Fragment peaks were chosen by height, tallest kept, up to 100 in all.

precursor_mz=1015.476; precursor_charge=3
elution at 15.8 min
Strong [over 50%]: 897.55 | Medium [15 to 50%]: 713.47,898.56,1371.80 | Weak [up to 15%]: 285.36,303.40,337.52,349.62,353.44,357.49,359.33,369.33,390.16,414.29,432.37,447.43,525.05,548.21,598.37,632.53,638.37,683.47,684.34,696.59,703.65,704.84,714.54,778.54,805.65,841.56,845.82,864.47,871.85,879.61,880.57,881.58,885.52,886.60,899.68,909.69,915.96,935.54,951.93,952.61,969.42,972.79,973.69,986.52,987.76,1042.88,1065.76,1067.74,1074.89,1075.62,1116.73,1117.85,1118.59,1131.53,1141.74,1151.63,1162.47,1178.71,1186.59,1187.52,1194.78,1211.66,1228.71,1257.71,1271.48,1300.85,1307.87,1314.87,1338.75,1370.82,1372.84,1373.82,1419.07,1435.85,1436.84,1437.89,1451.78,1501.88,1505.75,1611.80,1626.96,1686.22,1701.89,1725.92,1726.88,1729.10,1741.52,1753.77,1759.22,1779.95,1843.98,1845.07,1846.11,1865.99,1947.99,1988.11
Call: [Acetyl]-M[Oxidation]EAGPDAK[iTRAQ8plex]TGDSPAGREDPPAAEEQR (prob. 0.90)
Modified residues: acetylation on the N-terminus, oxidation on M1 and an iTRAQ 8-plex tag on K8 | Molecular formula: C117[13C]7H198N37[15N]O49S | Share of listed intensity explained: 56% | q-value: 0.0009 | Measured neutral mass: 3043.406 Da | Order not fixed by the main ion series: M1-G4, P5-D11, S12-P13, A14-R16, E17-D18, A21-E24, Q25-R26
Peaks accounted for:
ion	m/z
y8	897.55
y8 13C	898.56
y13^2+	713.47
b24^2+	1371.80
b11 or b25^2+	1435.85
b18^2+	1074.89
y2	303.40
y15^2+	805.65
b4	447.43
y18-NH3	1865.99
y8-NH3	880.57
y8-H2O	879.61
y8-NH3 13C	881.58
y6	703.65
y10	1141.74
y6 13C	704.84

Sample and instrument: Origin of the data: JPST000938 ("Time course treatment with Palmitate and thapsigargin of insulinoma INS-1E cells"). The sample was taken from Rattus rattus. Conditions of this sample: material: INS-1E insulinoma cells; strain: INS-1E. Digestion was done with trypsin. Instrument: LTQ Orbitrap Velos (fragmentation by CID). MS2 resolution: low (0.5 m/z tolerance).